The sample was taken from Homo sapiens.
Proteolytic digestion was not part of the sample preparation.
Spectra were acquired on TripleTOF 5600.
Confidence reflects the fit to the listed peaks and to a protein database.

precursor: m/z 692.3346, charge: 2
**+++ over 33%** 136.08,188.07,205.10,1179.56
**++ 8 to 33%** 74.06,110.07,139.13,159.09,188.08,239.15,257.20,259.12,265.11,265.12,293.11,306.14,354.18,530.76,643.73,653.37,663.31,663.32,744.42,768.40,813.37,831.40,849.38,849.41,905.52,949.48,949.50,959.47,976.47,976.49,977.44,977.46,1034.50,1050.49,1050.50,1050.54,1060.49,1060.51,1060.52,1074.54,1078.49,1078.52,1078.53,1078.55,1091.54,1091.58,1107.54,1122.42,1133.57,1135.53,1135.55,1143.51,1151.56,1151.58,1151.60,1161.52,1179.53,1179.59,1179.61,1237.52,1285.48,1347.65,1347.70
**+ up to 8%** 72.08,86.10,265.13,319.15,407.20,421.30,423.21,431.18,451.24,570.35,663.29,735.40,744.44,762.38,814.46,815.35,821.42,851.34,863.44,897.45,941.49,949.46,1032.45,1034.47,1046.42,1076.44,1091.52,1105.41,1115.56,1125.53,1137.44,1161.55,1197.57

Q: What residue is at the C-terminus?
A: It is tryptophan (W).

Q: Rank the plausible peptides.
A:
1) YEDVRVSQTTW (high, 99%)

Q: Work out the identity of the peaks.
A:
* 205.10 = y1
* 306.14 = y2
* 407.20 = y3
* 1091.54 = y9
* 293.11 = b2
* 663.31 = b5
* 762.38 = b6
* 849.41 = b7
* 977.46 = b8
* 1078.52 = b9
* 1179.56 = b10
* 1074.54 = y9-NH3
* 831.40 = b7-H2O
* 959.47 = b8-H2O
* 1060.51 = b9-H2O
* 530.76 = b9-H2O^2
* 1161.55 = b10-H2O
* 265.12 = a2
* 949.48 = a8
* 1151.56 = a10
* 72.08 = immonium V
* 136.08 = immonium Y
* 159.09 = immonium W

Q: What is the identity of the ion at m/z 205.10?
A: It is y1 at m/z 205.10: the last residue (W), charge 1+.